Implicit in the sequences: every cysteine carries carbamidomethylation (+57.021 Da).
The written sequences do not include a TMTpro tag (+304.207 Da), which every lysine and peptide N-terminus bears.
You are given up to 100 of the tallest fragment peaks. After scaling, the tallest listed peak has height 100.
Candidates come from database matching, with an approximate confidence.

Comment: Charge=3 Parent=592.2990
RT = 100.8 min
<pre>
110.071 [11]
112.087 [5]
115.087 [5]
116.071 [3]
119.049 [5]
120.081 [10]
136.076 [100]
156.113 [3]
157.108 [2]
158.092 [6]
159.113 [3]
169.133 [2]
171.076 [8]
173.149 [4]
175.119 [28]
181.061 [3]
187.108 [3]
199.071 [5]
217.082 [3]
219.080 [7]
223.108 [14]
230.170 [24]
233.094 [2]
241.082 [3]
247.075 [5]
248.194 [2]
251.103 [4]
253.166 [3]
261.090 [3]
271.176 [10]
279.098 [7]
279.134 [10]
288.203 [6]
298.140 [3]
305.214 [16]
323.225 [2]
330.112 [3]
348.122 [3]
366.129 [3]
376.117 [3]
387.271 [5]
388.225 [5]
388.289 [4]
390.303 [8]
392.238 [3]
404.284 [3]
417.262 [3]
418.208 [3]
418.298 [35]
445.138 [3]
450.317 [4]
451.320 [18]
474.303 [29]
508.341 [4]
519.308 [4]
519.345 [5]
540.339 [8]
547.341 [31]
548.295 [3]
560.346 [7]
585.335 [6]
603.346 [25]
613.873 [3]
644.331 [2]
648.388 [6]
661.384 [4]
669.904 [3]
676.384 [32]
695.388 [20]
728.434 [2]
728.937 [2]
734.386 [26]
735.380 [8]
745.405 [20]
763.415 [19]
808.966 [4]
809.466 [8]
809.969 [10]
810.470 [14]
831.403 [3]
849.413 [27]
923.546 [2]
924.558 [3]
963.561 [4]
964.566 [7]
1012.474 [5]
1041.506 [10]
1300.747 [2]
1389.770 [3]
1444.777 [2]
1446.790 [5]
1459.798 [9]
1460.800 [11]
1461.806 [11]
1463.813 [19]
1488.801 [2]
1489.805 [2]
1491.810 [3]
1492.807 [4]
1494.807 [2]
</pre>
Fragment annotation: 175.119 (y1 +R), 288.203 (y2 +L), 387.271 (y3 +V), 474.303 (y4 +S), 603.346 (y5 +E), 734.386 (y6 +M), 849.413 (y7 +D), 1012.474 (y8 +Y), 418.298 (b1 +L), 547.341 (b2 +E), 676.384 (b3 +E), 763.415 (b4 +S), 1041.506 (b6 +YD), 157.108 (y1-H2O), 158.092 (y1-NH3), 271.176 (y2-NH3), 585.335 (y5-H2O), 831.403 (y7-H2O), 745.405 (b4-H2O), 390.303 (a1), 519.345 (a2), 648.388 (a3), 159.113 (internal SV-CO), 187.108 (internal SV), 199.071 (internal ES-H2O), 217.082 (internal ES), 219.080 (internal DM-CO), 223.108 (internal SY-CO), 233.094 (internal ME-CO), 247.075 (internal DM), 251.103 (internal SY), 261.090 (internal ME), 279.098 (internal YD), 330.112 (internal MES-H2O), 348.122 (internal MES), 366.129 (internal SYD), 376.117 (internal DME), 112.087 (imm R-NH3), 136.076 (imm Y), 305.214 (tag ion)
Putative IDs:
1. LEESYDMESVLR (0.99)
Molecular formula: C70[13C]7H124N16[15N]2O27S
Mass error: -1.6 ppm
Matched intensity: 61%
Cleavages seen: 11 of 11
Protein's organism: Homo sapiens
Order not fixed by the main ion series: none

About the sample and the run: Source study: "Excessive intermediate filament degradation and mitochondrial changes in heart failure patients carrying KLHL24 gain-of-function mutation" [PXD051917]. The origin of the sample is Homo sapiens. Cleavage enzyme: trypsin. MS instrument: Orbitrap Exploris 480 | fragmentation: HCD.